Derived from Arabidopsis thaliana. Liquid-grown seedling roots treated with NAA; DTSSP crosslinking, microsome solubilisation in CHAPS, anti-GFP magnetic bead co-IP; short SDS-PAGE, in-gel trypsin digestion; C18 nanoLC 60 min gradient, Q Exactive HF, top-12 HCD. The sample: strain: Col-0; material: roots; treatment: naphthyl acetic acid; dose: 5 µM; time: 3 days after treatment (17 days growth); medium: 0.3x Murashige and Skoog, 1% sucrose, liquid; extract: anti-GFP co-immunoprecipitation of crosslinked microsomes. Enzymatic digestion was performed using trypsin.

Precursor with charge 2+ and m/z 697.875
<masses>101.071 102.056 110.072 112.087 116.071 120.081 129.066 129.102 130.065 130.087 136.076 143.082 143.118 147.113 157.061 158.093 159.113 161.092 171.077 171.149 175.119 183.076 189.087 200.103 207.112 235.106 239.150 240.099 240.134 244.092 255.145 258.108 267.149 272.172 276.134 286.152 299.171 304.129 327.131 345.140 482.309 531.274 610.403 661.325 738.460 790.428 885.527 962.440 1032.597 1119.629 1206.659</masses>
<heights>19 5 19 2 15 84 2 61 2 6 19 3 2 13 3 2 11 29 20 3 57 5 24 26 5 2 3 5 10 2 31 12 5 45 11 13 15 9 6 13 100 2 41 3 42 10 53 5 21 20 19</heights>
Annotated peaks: 175.12 [y1+] | 272.17 [y2+] | 482.31 [y4+] | 610.40 [y5+] | 738.46 [y6+] | 885.53 [y7+] | 1032.60 [y8+] | 1119.63 [y9+] | 1206.66 [y10+] | 189.09 [b2+] | 158.09 [y1-NH3+] | 255.15 [y2-NH3+] | 171.08 [b2-H2O+] | 258.11 [b3-H2O+] | 345.14 [b4-H2O+] | 161.09 [a2+] | 207.11 [internal SF-CO] | 235.11 [internal SF] | 276.13 [internal FQ] | 101.07 [imm Q] | 112.09 [imm R-NH3] | 120.08 [imm F]
Possible sequences:
1. TSSSFFQKPIPR: confident
Chemical formula: C64H99N17O18 | Monoisotopic mass: 1393.7354 Da | Share of listed intensity explained: 70% | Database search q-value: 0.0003 | Measured neutral mass: 1393.735 Da | Residues whose order the peaks leave open: T1-S2, P9-I10